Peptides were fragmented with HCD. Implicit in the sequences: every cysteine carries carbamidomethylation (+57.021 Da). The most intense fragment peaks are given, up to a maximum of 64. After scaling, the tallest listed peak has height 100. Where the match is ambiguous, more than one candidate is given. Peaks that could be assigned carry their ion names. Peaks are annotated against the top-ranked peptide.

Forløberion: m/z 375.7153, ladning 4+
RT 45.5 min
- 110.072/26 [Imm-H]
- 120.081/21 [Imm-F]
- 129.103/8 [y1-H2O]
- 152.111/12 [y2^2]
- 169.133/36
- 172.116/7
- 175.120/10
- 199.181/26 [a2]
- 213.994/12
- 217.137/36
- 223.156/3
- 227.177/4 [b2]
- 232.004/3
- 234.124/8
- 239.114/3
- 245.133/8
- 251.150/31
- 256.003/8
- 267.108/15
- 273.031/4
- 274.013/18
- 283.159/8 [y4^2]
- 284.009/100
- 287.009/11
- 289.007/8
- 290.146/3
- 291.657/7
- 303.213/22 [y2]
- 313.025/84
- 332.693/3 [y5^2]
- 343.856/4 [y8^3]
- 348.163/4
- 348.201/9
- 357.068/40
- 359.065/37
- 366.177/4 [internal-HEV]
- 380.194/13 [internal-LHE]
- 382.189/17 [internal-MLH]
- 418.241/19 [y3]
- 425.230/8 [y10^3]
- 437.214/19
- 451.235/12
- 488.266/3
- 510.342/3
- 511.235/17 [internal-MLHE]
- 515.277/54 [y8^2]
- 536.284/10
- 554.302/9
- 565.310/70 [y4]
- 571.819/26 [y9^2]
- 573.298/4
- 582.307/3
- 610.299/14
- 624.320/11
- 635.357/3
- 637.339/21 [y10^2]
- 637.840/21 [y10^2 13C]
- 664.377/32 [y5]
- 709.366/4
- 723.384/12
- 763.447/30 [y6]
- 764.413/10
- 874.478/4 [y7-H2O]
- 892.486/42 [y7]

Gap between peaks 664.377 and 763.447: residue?
Gap of 99.070 observed, consistent with residue mass 99.068 for valine (V).

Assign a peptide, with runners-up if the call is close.
ILMLHEVVFDRK
Chance of being right: 99%